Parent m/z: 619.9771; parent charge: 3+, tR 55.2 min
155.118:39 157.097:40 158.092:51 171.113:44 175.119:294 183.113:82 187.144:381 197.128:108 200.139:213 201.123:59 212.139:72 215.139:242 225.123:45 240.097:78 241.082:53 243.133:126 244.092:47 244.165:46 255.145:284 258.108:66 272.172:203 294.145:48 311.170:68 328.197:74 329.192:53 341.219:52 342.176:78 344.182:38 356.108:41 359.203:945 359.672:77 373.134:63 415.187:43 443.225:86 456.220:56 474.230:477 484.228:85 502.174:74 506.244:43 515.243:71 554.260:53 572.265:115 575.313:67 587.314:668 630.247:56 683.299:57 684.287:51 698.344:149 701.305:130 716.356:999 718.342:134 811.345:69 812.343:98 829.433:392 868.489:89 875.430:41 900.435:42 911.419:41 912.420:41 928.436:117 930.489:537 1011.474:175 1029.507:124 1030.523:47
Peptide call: AKQDEEQVTIELDSPR (very high, 99%)
Modified residues: none
Chemical formula: C77H128N22O31
Precursor mass error: -1.1 ppm
Cleavages seen: 14 of 15
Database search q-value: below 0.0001
Source protein: Sodium/nucleoside cotransporter (LOC100054543, A0A9L0TTL5)
Residues: 120-135
Species: Equus caballus
Observed mass: 1856.909 Da
Stretches of unproven order: A1-K2
Interpreted peaks:
158.092,y1-NH3+
175.119,y1+
183.113,b2-NH3+
187.144,internal-TI-CO
197.128,internal-TI-H2O
200.139,b2+
201.123,internal-VT
215.139,internal-TI
225.123,internal-IE-H2O
240.097,internal-EQ-H2O
243.133,internal-IE
244.092,internal-QD
255.145,y2-NH3+
258.108,internal-EQ
272.172,y2+
311.170,b3-NH3+
328.197,b3+
342.176,y3-NH3+
344.182,internal-TIE
359.203,y3+
373.134,internal-QDE
415.187,b7++
443.225,b4+
456.220,y4-H2O+
474.230,y4+
502.174,internal-QDEE
506.244,b9-H2O++
515.243,b9++
554.260,b5-H2O+
572.265,b5+
587.314,y5+
683.299,b6-H2O+
684.287,b6-NH3+
698.344,y6-H2O+
701.305,b6+
716.356,y6+
812.343,b7-NH3+
829.433,y7+
900.435,a8+
928.436,b8+
930.489,y8+
1011.474,b9-H2O+

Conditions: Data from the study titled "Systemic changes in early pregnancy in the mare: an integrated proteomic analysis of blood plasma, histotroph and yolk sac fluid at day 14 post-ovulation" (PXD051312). Sample: Equus caballus. The study examines systemic proteome changes in early equine pregnancy by comparing blood plasma from pregnant and non-pregnant Thoroughbred mares at day 14 after ovulation. Plasma results were aligned with proteomes of uterine fluid (histotroph) and conceptus yolk sac fluid from 14-day pregnant mares. Digested with trypsin. The spectra were recorded with HCD fragmentation.